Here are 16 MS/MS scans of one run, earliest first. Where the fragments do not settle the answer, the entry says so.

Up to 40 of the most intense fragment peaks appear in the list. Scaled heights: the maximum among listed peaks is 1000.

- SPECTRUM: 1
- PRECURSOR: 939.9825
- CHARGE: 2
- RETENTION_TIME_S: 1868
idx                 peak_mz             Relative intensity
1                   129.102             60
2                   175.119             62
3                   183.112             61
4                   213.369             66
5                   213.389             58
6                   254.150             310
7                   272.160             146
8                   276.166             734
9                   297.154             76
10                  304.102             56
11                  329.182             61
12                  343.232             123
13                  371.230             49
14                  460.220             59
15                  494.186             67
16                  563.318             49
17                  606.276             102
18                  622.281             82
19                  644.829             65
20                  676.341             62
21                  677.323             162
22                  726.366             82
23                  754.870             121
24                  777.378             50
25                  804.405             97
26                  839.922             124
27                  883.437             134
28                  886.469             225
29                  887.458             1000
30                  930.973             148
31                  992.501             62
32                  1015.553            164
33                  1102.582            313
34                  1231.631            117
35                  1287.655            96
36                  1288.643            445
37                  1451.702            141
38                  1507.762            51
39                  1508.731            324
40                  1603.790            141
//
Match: LSAVGYGESKPIATNN[Deamidated]TR
Confidence: 0.99
Molecular formula: C80H131N23O29
Mass error: +1.1 ppm
Intensity explained: 83%
Fragment annotation: 175.119 y1, 183.112 b2-H2O, 254.150 b3-H2O, 272.160 b3, 276.166 y2, 343.232 a4, 371.230 b4, 606.276 y5, 644.829 y12^2, 677.323 y6, 726.366 y13^2, 754.870 y14^2, 777.378 b8, 804.405 y15^2, 839.922 y16^2, 883.437 y17^2, 887.458 y8, 930.973 prec-H2O^2, 992.501 b10, 1015.553 y9, 1102.582 y10, 1231.631 y11, 1288.643 y12, 1451.702 y13, 1508.731 y14, 1603.790 b16

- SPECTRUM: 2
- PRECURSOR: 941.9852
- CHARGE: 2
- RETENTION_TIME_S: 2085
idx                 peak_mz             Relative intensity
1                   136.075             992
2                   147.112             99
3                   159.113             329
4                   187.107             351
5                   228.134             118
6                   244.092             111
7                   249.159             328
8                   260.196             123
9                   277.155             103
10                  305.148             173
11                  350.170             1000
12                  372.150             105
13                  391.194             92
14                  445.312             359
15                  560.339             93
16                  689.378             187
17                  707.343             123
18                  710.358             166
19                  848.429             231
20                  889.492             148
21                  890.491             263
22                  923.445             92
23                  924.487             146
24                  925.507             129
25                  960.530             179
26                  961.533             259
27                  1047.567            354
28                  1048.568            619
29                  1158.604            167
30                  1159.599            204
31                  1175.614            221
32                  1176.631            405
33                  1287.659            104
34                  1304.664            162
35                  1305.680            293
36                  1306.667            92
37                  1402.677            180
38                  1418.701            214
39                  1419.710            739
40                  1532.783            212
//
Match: SVYIN[Deamidated]EQSATVEDGKIK isolated at M+1
Confidence: 0.60
Also possible: SVYINEQSATVEDGKIK isolated at M+2 (confidence 0.30)
The extra dalton could be deamidation or an isotope peak.
Fragment annotation (top candidate): 136.075 imm(Y), 147.112 y1, 159.113 a2, 187.107 b2, 249.159 internal YI-CO, 260.196 y2, 277.155 internal YI, 350.170 b3, 445.312 y4, 560.339 y5, 689.378 y6, 710.358 y13^2, 848.429 y15^2, 889.492 y8, 890.491 y8+i, 960.530 y9, 961.533 y9+i, 1047.567 y10, 1048.568 y10+i, 1158.604 y11-NH3, 1159.599 y11-NH3+i, 1175.614 y11, 1287.659 y12-NH3, 1304.664 y12, 1402.677 y13-NH3, 1419.710 y13, 1532.783 y14

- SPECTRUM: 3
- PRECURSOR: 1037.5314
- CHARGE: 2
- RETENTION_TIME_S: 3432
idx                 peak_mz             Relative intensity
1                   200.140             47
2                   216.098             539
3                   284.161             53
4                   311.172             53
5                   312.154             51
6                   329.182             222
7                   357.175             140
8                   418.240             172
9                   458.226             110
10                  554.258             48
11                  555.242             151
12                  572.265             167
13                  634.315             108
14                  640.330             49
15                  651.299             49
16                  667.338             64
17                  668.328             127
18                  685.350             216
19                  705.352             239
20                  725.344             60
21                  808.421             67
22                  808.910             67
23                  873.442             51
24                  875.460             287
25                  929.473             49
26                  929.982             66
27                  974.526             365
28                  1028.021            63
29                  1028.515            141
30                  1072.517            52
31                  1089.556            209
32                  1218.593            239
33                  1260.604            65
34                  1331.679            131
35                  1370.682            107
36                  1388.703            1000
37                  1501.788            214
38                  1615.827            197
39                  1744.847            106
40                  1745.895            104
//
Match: TNIENIGLEDVGIATDRDK isolated at M+1
Confidence: 0.99
Molecular formula: C86H145N25O34
Intensity explained: 91%
Fragment annotation: 216.098 b2, 311.172 b3-H2O, 312.154 b3-NH3, 329.182 b3, 357.175 internal NIE, 418.240 y3, 458.226 b4, 554.258 b5-H2O, 555.242 b5-NH3, 572.265 b5, 634.315 y5, 667.338 b6-H2O, 668.328 b6-NH3, 685.350 b6, 705.352 y6, 725.344 b7-NH3, 808.421 y15^2, 875.460 y8, 929.473 y17^2, 929.982 y17^2+i, 974.526 y9, 1028.021 prec-H2O^2, 1028.515 prec-NH3^2, 1072.517 y10-NH3, 1089.556 y10, 1218.593 y11, 1331.679 y12, 1370.682 y13-H2O, 1388.703 y13, 1501.788 y14, 1615.827 y15

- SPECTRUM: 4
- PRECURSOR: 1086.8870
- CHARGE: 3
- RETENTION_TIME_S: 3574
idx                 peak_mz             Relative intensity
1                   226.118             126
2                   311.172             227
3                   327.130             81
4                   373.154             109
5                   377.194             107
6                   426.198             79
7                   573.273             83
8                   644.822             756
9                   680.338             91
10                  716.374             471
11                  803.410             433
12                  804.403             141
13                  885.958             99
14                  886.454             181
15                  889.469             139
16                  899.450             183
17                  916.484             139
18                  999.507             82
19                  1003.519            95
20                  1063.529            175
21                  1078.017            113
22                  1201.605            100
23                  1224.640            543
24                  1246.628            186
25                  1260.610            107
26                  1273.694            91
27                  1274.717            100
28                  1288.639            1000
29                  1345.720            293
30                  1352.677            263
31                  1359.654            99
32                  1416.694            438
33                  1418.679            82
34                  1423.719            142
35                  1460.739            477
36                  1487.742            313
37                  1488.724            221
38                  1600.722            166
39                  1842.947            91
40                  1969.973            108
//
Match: KTTMTLNVNSGVVDPNVAGAPQM[Oxidation]LSPLEMAR isolated at M+1
Confidence: 0.90
Molecular formula: C137H233N39O46S3
Intensity explained: 80%
Fragment annotation: 226.118 internal PQ, 311.172 internal PNV, 327.130 internal DPN, 373.154 internal PQM[Oxidation], 377.194 y3, 426.198 internal VDPN, 644.822 y11^2, 680.338 y12^2, 716.374 y6, 803.410 y7, 885.958 b17^2, 886.454 b17^2+i, 889.469 b8, 899.450 y17^2, 916.484 y8, 1003.519 b9, 1063.529 y9, 1224.640 y11-CH4SO, 1246.628 b12, 1288.639 y11, 1345.720 b13, 1359.654 y12, 1416.694 y13, 1460.739 b14, 1487.742 y14, 1969.973 b20

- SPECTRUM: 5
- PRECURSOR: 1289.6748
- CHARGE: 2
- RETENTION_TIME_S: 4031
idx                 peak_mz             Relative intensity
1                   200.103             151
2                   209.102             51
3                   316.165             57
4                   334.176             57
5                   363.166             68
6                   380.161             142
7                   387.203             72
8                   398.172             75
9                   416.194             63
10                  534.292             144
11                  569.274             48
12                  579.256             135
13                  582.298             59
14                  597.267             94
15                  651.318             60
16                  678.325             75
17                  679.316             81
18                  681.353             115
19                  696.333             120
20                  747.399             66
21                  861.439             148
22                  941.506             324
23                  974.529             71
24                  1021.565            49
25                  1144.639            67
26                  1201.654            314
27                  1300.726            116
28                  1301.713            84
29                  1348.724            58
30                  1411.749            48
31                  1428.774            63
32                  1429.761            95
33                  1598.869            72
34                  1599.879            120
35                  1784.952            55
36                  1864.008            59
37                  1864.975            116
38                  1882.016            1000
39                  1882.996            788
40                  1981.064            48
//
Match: AQYSFVPGQGIQ[Deamidated]VGGLINNVSTQAK isolated at M+1
Confidence: 0.70
Also possible: AQYSFVPGQ[Deamidated]GIQVGGLINNVSTQAK isolated at M+1 (confidence 0.15)
Fragment annotation (top candidate): 200.103 b2, 316.165 internal SFV-H2O, 334.176 internal SFV, 363.166 b3, 380.161 internal YSF-H2O, 398.172 internal YSF, 534.292 y5, 569.274 a5, 579.256 b5-H2O, 597.267 b5, 678.325 b6-H2O, 679.316 b6-NH3, 696.333 b6, 747.399 y7, 861.439 y8, 941.506 y19^2, 974.529 y9, 1144.639 y11, 1201.654 y12, 1300.726 y13, 1411.749 y14-H2O, 1429.761 y14, 1599.879 y16, 1784.952 y18, 1864.008 y19-H2O, 1864.975 y19-NH3, 1882.016 y19, 1981.064 y20

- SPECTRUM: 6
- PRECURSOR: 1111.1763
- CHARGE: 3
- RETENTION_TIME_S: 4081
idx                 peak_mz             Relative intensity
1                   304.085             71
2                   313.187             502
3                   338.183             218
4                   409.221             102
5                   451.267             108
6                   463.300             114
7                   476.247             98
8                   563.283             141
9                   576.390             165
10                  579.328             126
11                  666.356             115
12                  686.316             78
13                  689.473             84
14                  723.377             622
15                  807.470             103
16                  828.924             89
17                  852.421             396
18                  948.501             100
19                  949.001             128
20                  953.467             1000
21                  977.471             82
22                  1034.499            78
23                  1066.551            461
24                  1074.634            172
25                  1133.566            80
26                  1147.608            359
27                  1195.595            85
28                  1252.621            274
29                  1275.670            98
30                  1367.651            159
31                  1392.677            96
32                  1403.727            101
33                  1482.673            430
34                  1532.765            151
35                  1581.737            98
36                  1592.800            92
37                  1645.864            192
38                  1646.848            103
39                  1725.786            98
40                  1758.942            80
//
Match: NVVYSPSTWVDAN[Deamidated]GNGSVDDGEITEGSQLYR isolated at M+1
Confidence: 0.40
Also possible: NVVYSPSTWVDANGN[Deamidated]GSVDDGEITEGSQLYR isolated at M+1 (confidence 0.40); NVVYSPSTWVDANGNGSVDDGEITEGSQLYR isolated at M+2 (confidence 0.10)
The extra dalton could be deamidation or an isotope peak.
Fragment annotation (top candidate): 313.187 b3, 338.183 y2, 451.267 y3, 476.247 b4, 563.283 b5, 579.328 y4, 666.356 y5, 686.316 internal PSTWVD, 723.377 y6, 852.421 y7, 953.467 y8, 1034.499 b9, 1066.551 y9, 1133.566 b10, 1195.595 y10, 1252.621 y11, 1367.651 y12, 1482.673 y13, 1581.737 y14, 1725.786 y16

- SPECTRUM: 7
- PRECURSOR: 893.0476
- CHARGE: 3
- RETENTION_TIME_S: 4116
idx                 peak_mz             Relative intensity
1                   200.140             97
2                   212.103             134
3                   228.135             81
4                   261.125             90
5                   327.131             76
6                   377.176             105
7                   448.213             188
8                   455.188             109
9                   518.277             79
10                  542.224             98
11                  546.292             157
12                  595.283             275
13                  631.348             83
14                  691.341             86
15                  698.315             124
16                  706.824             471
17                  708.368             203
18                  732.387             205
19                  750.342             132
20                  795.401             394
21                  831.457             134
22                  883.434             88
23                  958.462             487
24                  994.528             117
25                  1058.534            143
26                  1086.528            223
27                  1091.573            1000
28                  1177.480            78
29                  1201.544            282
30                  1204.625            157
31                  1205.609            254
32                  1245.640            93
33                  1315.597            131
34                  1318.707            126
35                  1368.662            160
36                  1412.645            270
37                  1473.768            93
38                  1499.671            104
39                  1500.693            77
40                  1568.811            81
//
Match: GGWGEMGSDSNVSPNN[Deamidated]QYSLFASDR isolated at M+1
Confidence: 0.85
Also possible: GGWGEMGSDSNVSPN[Deamidated]NQYSLFASDR isolated at M+1 (confidence 0.05)
Molecular formula: C112H162N32O43S
Intensity explained: 52%
Fragment annotation (top candidate): 212.103 internal PN, 327.131 internal PNN[Deamidated], 377.176 y3, 448.213 y4, 455.188 internal PNN[Deamidated]Q, 595.283 y5, 691.341 y6-NH3, 698.315 y12-NH3^2, 706.824 y12^2, 708.368 y6, 750.342 y13^2, 795.401 y7, 958.462 y8, 1086.528 y9, 1201.544 y10, 1315.597 y11, 1412.645 y12, 1499.671 y13

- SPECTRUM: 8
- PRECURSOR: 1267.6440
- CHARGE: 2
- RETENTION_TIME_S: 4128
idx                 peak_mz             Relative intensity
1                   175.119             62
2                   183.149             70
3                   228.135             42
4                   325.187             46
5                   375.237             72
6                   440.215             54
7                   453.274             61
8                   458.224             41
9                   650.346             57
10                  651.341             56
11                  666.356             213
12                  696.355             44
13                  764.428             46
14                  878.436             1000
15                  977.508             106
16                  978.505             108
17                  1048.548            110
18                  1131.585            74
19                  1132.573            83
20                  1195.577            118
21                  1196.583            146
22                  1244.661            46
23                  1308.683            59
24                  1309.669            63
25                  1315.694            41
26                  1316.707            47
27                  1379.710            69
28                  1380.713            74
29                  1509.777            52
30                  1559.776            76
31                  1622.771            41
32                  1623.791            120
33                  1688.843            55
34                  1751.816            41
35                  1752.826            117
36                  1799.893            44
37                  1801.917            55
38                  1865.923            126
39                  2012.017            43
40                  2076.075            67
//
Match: ETLNPILENEAIM[Oxidation]AVPDQYSIR isolated at M+2
Confidence: 0.85
Also possible: ETLNPILEN[Deamidated]EAIM[Oxidation]AVPDQYSIR isolated at M+1 (confidence 0.10)
The extra dalton could be deamidation or an isotope peak.
Molecular formula: C110H178N28O38S
Intensity explained: 78%
Fragment annotation (top candidate): 175.119 y1, 228.135 internal LN, 325.187 internal LNP, 375.237 y3, 440.215 b4-H2O, 453.274 internal PILE, 458.224 b4, 650.346 b6-H2O, 651.341 b6-NH3, 666.356 y5, 696.355 internal PILENE, 764.428 b7-NH3, 878.436 y7, 977.508 y8, 978.505 y8+i, 1048.548 y9, 1131.585 y10-CH4SO, 1195.577 y10, 1196.583 y10+i, 1244.661 y11-CH4SO, 1308.683 y11, 1315.694 y12-CH4SO, 1316.707 y12-CH4SO+i, 1379.710 y12, 1380.713 y12+i, 1622.771 y14, 1751.816 y15, 1752.826 y15+i

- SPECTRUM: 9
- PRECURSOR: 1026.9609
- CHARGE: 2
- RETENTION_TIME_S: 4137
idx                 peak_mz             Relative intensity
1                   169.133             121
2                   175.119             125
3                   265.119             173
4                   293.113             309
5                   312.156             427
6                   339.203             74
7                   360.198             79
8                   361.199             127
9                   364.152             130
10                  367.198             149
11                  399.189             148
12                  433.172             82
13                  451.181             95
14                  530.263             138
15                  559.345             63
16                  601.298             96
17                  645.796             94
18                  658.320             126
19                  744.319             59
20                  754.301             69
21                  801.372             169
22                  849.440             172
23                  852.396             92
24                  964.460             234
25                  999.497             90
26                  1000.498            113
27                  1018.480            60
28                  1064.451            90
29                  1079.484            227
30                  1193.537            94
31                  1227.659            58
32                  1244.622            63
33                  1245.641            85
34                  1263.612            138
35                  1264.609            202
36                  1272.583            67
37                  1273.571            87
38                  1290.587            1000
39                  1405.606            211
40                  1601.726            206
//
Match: YEASPVDPNN[Deamidated]DFNNLWR isolated at M+1
Confidence: 0.85
Molecular formula: C91H126N24O31
Intensity explained: 69%
Fragment annotation: 175.119 y1, 265.119 a2, 293.113 b2, 312.156 internal PVD, 361.199 y2, 364.152 b3, 399.189 internal SPVD, 433.172 b4-H2O, 451.181 b4, 645.796 y10^2, 744.319 b7-H2O, 801.372 y13^2, 849.440 y6, 964.460 y7, 1079.484 y8, 1193.537 y9, 1272.583 y10-H2O, 1273.571 y10-NH3, 1290.587 y10, 1405.606 y11, 1601.726 y13

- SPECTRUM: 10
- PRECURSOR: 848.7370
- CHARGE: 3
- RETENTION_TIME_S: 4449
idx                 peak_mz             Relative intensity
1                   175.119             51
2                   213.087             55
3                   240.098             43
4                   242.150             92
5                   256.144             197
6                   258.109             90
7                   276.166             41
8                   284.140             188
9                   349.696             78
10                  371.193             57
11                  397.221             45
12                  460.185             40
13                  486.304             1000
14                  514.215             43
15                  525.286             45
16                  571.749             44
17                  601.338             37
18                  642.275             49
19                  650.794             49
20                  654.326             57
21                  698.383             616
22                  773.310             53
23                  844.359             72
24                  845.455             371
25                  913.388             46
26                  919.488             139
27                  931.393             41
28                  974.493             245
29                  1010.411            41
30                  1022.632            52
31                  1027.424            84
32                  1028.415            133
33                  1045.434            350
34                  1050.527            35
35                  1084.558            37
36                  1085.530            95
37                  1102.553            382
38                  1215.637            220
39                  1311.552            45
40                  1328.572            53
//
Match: VGMGDGQQASNPWLQEFPDPITR isolated at M+1
Confidence: 0.99
Molecular formula: C111H167N31O36S
Intensity explained: 89%
Fragment annotation: 175.119 y1, 213.087 internal PD, 240.098 internal QE-H2O, 242.150 internal LQ, 256.144 internal PW-CO, 258.109 internal QE, 276.166 y2, 284.140 internal PW, 349.696 y6^2, 371.193 internal LQE, 397.221 internal PWL, 460.185 b5, 486.304 y4, 601.338 y5, 654.326 internal PWLQE, 698.383 y6, 844.359 b9, 845.455 y7, 913.388 b10-H2O, 931.393 b10, 974.493 y8, 1027.424 b11-H2O, 1028.415 b11-NH3, 1045.434 b11, 1085.530 y9-NH3, 1102.553 y9, 1215.637 y10, 1311.552 b13-NH3, 1328.572 b13

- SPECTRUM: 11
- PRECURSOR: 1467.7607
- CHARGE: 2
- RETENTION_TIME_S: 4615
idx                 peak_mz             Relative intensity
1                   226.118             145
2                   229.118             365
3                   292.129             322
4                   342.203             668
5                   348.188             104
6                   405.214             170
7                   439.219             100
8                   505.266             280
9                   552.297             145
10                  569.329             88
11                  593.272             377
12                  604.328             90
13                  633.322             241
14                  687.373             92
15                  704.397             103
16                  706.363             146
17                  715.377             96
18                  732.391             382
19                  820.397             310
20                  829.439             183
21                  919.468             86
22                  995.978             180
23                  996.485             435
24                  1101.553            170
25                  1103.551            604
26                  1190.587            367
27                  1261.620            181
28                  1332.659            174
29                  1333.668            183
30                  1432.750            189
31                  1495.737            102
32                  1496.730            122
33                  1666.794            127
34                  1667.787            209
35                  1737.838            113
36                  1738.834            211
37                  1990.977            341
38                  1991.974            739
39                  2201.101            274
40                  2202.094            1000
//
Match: DLLYQVPLPGVAGN[Deamidated]YAASPSVNIGGMSNK isolated at M+1
Confidence: 0.80
Also possible: DLLYQVPLPGVAGNYAASPSVNIGGMSNK isolated at M+2 (confidence 0.10)
The extra dalton could be deamidation or an isotope peak.
Fragment annotation (top candidate): 229.118 b2, 292.129 internal YQ, 342.203 b3, 348.188 y3, 405.214 internal LYQ, 505.266 b4, 593.272 y6, 633.322 b5, 704.397 a6, 706.363 y7, 715.377 b6-NH3, 732.391 b6, 820.397 y8, 829.439 b7, 919.468 y9, 996.485 y21^2, 1101.553 y23^2, 1103.551 y11, 1190.587 y12, 1261.620 y13, 1332.659 y14, 1333.668 y14+i, 1495.737 y15, 1496.730 y15+i, 1667.787 y17, 1738.834 y18, 1991.974 y21, 2202.094 y23

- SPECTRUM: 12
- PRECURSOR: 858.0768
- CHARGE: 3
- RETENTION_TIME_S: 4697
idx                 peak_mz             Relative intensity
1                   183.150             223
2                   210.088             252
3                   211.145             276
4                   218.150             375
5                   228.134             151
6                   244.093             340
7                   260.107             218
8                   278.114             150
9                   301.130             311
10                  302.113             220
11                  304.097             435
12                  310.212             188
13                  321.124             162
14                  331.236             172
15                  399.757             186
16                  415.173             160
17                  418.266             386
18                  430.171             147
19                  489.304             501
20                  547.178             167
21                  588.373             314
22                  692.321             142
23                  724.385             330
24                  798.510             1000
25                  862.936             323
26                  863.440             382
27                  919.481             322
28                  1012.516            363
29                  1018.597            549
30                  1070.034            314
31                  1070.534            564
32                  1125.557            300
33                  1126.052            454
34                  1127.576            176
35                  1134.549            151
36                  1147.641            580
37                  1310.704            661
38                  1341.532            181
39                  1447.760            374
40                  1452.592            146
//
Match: DGMQDWINYHYEGYPLVASLAK isolated at M+2
Confidence: 0.99
Molecular formula: C118H168N28O35S
Intensity explained: 90%
Fragment annotation: 183.150 internal PL-CO, 211.145 internal PL, 218.150 y2, 228.134 internal IN, 244.093 internal QD, 260.107 internal MQ, 278.114 internal NY, 301.130 internal YH, 302.113 internal DW, 304.097 b3, 310.212 internal PLV, 331.236 y3, 399.757 y8^2, 415.173 internal NYH, 418.266 y4, 430.171 internal QDW, 489.304 y5, 547.178 b5, 588.373 y6, 724.385 y13^2, 798.510 y8, 862.936 y15^2, 863.440 y15^2+i, 919.481 y16^2, 1012.516 y17^2, 1018.597 y10, 1070.034 y18^2, 1070.534 y18^2+i, 1125.557 y19-NH3^2, 1126.052 y19-NH3^2+i, 1147.641 y11, 1310.704 y12, 1447.760 y13

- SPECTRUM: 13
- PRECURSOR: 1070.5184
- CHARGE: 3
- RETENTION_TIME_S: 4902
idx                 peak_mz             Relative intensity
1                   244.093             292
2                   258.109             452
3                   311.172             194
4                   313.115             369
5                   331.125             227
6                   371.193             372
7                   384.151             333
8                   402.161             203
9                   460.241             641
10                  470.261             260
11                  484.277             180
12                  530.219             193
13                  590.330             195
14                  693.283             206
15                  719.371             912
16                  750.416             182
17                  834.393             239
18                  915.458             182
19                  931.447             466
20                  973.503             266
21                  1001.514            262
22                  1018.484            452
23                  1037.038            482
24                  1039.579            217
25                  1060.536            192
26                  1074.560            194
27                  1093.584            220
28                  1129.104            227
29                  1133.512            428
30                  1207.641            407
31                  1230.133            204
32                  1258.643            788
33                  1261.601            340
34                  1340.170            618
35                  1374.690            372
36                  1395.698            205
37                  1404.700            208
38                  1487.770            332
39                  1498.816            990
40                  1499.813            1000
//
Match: DGASAQYGSDAIAGVMNIILKDSPN[Deamidated]EGSATVR isolated at M+1
Confidence: 0.90
Molecular formula: C134H218N38O51S
Intensity explained: 62%
Fragment annotation: 244.093 b3, 313.115 b4-H2O, 331.125 b4, 371.193 internal DAIA, 384.151 b5-H2O, 402.161 b5, 530.219 b6, 590.330 y6, 693.283 b7, 719.371 y7, 834.393 y8, 931.447 y9, 1001.514 y19^2, 1018.484 y10, 1037.038 y20^2, 1093.584 y21^2, 1129.104 y22^2, 1133.512 y11, 1230.133 y24^2, 1258.643 y25^2, 1261.601 y12, 1340.170 y26^2, 1374.690 y13, 1395.698 y27-NH3^2, 1487.770 y14

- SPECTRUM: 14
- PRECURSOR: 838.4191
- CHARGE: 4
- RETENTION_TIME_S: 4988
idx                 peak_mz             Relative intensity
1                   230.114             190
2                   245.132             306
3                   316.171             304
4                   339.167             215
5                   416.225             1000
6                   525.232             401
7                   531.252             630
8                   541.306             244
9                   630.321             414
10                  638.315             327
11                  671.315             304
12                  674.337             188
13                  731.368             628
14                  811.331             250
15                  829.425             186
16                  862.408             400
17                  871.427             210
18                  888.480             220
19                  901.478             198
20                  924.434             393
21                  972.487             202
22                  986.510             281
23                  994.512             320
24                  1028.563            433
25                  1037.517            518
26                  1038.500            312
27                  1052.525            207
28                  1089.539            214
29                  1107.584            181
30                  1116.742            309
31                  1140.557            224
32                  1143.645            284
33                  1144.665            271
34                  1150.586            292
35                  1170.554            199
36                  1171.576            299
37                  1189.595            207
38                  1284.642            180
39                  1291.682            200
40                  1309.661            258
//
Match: VLNDKFGIEEALM[Oxidation]TTVHATTATQMTVDGPSR isolated at M+1
Confidence: 0.40
Also possible: VLN[Deamidated]DKFGIEEALM[Oxidation]TTVHATTATQMTVDGPSR (confidence 0.20)
The extra dalton could be deamidation or an isotope peak.
Fragment annotation (top candidate): 416.225 y4, 531.252 y5, 630.321 y6, 731.368 y7, 862.408 y8

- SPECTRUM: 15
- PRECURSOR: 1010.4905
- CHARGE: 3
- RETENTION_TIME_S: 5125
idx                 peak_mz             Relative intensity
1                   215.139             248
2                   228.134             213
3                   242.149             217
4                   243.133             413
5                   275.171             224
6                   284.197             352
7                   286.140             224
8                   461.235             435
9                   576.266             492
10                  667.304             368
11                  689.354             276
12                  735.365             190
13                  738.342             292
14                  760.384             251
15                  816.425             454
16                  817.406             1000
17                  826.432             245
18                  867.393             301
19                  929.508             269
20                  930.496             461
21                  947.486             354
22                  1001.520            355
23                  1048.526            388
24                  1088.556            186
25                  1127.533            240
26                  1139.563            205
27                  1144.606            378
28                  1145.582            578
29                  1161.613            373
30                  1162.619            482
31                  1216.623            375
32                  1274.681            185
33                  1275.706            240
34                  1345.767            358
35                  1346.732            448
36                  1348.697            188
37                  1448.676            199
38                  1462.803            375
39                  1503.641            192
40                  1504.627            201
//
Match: ELLSFYEYDGDNGPVIAGSALGALN[Deamidated]GEQK isolated at M+1
Confidence: 0.90
Molecular formula: C134H202N32O48
Intensity explained: 49%
Fragment annotation: 215.139 a2, 242.149 internal IAG, 243.133 b2, 275.171 y2, 284.197 internal VIA, 286.140 internal LN[Deamidated]G, 461.235 y4, 576.266 y5, 689.354 y6, 735.365 b6-H2O, 760.384 y7, 817.406 y8, 930.496 y9, 1001.520 y10, 1088.556 y11, 1145.582 y12, 1216.623 y13, 1503.641 b13

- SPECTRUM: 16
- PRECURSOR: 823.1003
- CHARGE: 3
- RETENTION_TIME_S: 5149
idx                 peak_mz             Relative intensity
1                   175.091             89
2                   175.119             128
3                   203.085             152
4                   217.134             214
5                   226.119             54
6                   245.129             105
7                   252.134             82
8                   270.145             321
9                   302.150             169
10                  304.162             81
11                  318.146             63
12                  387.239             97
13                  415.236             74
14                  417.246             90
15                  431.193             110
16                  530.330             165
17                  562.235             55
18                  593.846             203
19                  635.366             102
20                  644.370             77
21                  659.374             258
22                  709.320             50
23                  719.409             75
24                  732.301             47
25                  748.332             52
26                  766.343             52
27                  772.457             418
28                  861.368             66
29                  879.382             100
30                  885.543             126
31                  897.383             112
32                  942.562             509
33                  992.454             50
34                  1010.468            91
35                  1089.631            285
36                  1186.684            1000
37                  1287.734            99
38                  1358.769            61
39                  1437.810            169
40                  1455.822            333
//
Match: MALDMSTFIPATPFGILELLER isolated at M+2
Confidence: 0.99
Molecular formula: C113H181N25O32S2
Intensity explained: 93%
Fragment annotation: 175.091 a2, 175.119 y1, 203.085 b2, 217.134 internal PF-CO, 245.129 internal PF, 252.134 internal PAT-H2O, 270.145 internal PAT, 302.150 internal PFG, 304.162 y2, 415.236 internal PFGI, 417.246 y3, 431.193 b4, 530.330 y4, 562.235 b5, 593.846 y10^2, 635.366 y11-H2O^2, 644.370 y11^2, 659.374 y5, 719.409 y13-H2O^2, 732.301 b7-H2O, 772.457 y6, 879.382 b8-H2O, 885.543 y7, 897.383 b8, 942.562 y8, 992.454 b9-H2O, 1010.468 b9, 1089.631 y9, 1186.684 y10, 1287.734 y11, 1358.769 y12, 1437.810 y13-H2O, 1455.822 y13

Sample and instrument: The analysed material came from Maribacter sp. MAR_2009_72. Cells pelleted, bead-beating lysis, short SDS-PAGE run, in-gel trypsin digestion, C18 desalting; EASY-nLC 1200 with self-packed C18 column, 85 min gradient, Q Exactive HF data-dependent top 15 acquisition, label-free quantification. Recorded for this sample: strain: MAR_2009_72 (DSM 29384); material: cells; medium: HaHa_100V with 0.3 g/L casamino acids; treatment: galactose; dose: 2 g/L; time: harvest at OD600 0.25. The peptides result from digestion with trypsin. MS2 spectra: HCD, acquired on Q Exactive HF.